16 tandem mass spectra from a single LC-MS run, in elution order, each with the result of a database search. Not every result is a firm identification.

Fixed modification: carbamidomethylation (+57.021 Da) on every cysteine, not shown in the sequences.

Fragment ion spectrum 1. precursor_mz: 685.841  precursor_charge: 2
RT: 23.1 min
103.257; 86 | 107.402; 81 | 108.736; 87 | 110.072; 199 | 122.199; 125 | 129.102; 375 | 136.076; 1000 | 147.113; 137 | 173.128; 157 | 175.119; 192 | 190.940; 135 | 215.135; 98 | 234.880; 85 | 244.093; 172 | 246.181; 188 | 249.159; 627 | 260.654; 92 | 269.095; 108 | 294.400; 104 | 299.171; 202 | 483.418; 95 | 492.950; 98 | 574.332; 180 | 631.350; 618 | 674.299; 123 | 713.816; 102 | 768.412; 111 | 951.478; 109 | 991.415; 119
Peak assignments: no assignments
Candidate peptides: none found

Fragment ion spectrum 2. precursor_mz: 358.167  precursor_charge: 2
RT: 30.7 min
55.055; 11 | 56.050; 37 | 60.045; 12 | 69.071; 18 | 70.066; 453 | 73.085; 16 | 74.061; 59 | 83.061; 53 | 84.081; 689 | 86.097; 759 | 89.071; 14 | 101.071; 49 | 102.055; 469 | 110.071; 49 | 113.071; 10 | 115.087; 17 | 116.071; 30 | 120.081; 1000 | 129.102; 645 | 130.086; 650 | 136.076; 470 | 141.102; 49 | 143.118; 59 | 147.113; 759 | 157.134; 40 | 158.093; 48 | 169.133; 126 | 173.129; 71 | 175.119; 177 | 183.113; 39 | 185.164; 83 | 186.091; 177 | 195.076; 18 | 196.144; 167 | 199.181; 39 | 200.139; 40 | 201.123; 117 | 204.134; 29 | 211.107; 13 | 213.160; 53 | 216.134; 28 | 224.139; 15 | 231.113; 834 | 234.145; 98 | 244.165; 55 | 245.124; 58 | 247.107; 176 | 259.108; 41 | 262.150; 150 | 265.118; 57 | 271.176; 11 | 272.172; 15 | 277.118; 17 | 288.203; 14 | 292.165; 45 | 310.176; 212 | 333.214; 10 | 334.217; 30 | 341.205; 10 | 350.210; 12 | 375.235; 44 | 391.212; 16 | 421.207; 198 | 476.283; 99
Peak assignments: no assignments
Candidate peptides: no peptide assigned

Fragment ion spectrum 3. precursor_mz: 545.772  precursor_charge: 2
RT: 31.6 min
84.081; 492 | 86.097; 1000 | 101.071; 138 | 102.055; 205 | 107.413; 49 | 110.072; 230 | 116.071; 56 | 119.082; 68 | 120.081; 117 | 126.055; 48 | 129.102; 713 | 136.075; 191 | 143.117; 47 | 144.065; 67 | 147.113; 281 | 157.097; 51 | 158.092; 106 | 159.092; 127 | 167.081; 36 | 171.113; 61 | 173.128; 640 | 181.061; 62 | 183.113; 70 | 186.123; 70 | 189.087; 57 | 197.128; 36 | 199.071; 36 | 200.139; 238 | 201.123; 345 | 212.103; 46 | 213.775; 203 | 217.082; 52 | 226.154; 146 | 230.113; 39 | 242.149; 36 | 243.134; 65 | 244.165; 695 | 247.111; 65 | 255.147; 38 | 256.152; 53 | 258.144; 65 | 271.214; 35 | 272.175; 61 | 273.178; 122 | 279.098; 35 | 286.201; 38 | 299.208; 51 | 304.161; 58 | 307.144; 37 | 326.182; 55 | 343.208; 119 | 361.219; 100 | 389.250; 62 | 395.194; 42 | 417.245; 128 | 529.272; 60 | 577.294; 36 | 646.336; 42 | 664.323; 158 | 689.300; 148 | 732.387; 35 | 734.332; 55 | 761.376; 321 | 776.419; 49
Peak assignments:
y3: 361.219
y5: 577.294
y6: 664.323
y7: 761.376
b2: 201.123
y1-NH3: 158.092
y3-H2O: 343.208
b2-H2O: 183.113
a2: 173.128
imm L/I: 86.097
imm E: 102.055
Candidate peptides:
  SLEPSSESVR [0.75]
  something unlisted [0.25]

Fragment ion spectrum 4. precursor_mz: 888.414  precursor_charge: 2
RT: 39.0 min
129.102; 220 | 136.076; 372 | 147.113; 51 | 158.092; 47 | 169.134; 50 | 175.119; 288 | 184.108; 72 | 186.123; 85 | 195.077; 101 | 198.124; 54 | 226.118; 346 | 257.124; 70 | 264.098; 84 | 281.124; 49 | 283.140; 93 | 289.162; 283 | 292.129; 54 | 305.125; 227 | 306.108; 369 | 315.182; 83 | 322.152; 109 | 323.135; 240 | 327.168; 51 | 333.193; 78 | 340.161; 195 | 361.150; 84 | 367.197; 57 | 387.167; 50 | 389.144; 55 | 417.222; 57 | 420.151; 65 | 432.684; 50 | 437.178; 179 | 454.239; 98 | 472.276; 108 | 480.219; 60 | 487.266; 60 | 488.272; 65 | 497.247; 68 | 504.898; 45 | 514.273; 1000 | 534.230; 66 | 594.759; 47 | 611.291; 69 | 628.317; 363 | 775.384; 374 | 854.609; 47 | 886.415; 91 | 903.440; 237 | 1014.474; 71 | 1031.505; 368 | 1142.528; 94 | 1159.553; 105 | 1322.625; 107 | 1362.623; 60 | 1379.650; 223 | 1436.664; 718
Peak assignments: no assignments
Candidate peptides: unidentified

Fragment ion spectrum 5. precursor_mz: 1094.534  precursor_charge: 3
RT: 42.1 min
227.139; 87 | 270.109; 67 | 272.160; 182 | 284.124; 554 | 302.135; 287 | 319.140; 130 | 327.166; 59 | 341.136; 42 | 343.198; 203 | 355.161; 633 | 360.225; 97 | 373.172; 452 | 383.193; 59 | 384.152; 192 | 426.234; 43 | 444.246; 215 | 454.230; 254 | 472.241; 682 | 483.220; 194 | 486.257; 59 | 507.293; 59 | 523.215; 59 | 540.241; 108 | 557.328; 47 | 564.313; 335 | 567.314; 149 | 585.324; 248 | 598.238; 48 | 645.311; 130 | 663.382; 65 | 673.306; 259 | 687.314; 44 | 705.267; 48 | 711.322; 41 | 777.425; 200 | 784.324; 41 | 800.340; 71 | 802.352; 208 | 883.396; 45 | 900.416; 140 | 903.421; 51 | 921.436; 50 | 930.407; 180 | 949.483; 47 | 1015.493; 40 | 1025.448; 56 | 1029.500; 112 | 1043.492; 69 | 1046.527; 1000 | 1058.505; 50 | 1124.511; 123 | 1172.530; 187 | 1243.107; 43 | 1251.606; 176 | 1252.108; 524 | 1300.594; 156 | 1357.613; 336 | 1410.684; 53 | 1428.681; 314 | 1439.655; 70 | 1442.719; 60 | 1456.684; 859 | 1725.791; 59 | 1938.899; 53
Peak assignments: no assignments
Candidate peptides: unidentified

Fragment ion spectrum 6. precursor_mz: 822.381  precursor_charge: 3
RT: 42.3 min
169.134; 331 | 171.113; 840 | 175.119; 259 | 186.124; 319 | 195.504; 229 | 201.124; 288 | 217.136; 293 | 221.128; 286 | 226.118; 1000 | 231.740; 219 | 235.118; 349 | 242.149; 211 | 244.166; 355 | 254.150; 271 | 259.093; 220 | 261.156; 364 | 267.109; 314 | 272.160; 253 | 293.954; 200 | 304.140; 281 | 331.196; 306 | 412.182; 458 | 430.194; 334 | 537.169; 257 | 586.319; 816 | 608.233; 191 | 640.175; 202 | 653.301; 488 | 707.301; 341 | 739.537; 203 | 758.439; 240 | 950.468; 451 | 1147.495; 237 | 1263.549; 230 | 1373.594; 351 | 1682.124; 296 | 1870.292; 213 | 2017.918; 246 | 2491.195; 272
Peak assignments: no assignments
Candidate peptides: no reliable match

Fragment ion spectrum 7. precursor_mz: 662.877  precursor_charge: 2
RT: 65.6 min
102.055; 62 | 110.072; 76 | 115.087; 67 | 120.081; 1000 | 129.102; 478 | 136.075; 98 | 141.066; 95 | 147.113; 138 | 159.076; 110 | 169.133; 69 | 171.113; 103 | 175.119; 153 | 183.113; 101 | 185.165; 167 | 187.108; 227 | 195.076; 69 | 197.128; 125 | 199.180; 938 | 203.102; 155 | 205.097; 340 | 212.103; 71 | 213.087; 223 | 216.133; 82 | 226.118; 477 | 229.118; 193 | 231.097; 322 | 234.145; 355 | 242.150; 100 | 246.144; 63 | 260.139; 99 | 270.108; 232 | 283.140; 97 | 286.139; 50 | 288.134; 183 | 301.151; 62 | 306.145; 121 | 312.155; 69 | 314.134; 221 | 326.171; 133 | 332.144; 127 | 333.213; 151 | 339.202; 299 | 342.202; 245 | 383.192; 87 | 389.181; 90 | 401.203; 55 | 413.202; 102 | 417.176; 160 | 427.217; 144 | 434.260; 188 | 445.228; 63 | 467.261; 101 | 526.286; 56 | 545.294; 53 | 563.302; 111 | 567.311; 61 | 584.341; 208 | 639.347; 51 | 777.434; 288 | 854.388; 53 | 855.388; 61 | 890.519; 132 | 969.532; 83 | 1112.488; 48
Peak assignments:
y1: 147.113
b2: 229.118
b3: 342.202
b5: 526.286
y1-H2O: 129.102
y2-NH3: 187.108
a1: 102.055
Candidate peptides:
  EVIPSWPRRGK [0.60]
  something unlisted [0.40]

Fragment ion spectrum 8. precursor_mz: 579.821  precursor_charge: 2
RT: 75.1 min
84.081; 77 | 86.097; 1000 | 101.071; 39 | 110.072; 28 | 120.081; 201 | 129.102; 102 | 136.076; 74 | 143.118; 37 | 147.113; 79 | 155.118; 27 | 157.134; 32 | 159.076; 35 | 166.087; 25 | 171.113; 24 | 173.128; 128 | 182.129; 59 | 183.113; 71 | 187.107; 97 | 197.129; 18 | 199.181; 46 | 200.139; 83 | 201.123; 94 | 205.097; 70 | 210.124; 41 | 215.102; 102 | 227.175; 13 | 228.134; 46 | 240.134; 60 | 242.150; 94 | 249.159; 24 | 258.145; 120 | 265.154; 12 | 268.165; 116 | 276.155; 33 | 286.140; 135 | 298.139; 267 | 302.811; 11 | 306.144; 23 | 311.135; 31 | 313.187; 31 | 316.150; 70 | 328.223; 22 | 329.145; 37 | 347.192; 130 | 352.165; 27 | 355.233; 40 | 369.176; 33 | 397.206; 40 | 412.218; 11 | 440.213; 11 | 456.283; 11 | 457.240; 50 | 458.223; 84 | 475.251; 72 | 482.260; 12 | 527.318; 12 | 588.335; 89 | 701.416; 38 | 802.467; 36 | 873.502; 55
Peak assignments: no assignments
Candidate peptides: no confident match

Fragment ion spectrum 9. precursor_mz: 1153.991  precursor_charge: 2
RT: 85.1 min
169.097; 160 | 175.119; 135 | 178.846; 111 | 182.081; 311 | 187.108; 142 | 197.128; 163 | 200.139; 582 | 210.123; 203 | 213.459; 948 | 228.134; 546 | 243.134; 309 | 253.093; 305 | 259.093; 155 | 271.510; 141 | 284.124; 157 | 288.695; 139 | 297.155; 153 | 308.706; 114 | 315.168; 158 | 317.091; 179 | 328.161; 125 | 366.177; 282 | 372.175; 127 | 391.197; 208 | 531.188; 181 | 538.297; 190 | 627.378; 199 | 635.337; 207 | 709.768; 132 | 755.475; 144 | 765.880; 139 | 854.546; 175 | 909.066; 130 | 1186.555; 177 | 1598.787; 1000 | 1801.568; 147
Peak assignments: no assignments
Candidate peptides: not identified

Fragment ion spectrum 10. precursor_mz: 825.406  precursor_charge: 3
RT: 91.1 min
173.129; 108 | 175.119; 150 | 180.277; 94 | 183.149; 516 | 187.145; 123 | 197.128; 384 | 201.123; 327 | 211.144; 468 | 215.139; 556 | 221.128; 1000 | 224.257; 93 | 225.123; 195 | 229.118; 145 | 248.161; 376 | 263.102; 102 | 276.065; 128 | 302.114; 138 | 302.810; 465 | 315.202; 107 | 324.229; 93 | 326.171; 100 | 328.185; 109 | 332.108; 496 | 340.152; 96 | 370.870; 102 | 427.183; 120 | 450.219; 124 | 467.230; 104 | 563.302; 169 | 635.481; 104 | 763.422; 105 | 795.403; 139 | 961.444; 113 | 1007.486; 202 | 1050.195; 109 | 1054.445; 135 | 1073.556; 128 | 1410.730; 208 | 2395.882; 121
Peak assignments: no assignments
Candidate peptides: no peptide assigned

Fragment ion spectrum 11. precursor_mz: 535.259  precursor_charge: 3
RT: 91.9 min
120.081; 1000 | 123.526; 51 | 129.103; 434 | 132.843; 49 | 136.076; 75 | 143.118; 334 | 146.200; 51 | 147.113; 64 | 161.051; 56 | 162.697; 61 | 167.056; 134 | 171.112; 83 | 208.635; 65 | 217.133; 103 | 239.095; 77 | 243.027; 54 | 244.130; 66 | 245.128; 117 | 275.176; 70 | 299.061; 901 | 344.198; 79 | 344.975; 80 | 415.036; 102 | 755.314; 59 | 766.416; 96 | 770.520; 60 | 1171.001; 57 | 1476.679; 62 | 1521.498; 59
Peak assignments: no assignments
Candidate peptides: no confident match

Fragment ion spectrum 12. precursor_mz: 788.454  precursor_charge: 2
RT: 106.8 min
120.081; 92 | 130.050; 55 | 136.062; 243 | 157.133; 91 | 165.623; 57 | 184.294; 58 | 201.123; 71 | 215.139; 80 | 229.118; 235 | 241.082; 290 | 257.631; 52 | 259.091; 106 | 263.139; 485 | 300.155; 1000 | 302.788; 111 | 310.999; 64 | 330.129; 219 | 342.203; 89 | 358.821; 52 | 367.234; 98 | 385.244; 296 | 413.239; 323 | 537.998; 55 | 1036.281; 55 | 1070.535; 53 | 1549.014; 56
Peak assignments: no assignments
Candidate peptides: none found

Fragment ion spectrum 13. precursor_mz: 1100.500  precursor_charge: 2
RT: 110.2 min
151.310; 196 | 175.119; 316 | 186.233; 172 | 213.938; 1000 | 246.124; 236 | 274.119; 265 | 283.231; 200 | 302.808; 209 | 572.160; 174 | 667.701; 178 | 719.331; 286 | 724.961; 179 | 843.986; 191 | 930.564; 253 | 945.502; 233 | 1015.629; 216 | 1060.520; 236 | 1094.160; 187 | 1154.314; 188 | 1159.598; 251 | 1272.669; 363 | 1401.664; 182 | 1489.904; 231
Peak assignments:
y1: 175.119
y6: 719.331
y8: 945.502
y9: 1060.520
y10: 1159.598
y11: 1272.669
b2: 274.119
a2: 246.124
Candidate peptides:
  SWECSYDLVDLLSENVDR [0.90]
Modifications: only the fixed ones | Chemical formula: C94H142N24O35S | Monoisotopic mass: 2198.9790 Da | Intensity explained: 37% | Cleavages seen: 7 of 17 | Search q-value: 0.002

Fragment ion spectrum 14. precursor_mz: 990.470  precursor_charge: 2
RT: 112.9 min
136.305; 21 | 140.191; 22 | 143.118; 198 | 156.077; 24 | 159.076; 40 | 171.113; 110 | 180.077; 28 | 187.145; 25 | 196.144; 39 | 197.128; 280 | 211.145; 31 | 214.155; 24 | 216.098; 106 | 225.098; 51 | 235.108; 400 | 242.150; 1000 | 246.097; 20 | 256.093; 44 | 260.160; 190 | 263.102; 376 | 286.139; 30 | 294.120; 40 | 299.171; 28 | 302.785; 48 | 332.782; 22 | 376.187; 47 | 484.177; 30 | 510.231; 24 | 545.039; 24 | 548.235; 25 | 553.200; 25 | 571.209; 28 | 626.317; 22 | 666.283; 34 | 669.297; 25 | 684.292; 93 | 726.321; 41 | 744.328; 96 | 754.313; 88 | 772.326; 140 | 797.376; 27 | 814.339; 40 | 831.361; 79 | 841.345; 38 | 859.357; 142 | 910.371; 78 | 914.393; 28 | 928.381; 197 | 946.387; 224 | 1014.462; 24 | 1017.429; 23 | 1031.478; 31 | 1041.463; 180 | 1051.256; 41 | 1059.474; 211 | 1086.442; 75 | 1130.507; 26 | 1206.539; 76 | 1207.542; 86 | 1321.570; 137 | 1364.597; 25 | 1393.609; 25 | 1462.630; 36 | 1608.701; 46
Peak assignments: no assignments
Candidate peptides: no reliable match

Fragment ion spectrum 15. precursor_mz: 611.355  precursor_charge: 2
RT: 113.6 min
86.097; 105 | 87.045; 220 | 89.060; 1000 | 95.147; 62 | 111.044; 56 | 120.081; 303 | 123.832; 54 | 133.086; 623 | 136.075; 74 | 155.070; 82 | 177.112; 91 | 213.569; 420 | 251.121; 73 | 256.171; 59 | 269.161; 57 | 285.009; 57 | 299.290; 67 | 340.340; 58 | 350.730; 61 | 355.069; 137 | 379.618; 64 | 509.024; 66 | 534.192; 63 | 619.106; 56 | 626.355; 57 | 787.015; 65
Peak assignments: no assignments
Candidate peptides: no confident match

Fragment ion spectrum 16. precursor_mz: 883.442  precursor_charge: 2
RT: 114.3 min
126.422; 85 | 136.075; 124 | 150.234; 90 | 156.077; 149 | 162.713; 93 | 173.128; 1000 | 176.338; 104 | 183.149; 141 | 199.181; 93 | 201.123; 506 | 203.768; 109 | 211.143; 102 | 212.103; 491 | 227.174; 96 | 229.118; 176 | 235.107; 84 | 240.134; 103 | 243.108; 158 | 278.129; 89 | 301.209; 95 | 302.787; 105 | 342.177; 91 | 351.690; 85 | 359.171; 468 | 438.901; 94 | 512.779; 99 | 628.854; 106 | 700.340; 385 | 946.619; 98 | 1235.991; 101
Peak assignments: no assignments
Candidate peptides: no reliable match

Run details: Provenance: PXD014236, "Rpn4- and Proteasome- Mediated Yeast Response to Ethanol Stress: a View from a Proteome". Species of origin: Saccharomyces cerevisiae. Baker's yeast strains (wild type, RPN4 deletion, and reduced-proteasome PRE1 promoter mutant) were exposed briefly to ethanol. The proteomes were compared to see how the ubiquitin-proteasome system and Rpn4 shape the ethanol stress response. Experimental condition: medium: YPD. The protein sample was treated with trypsin for digestion. Instrument: Q Exactive HF.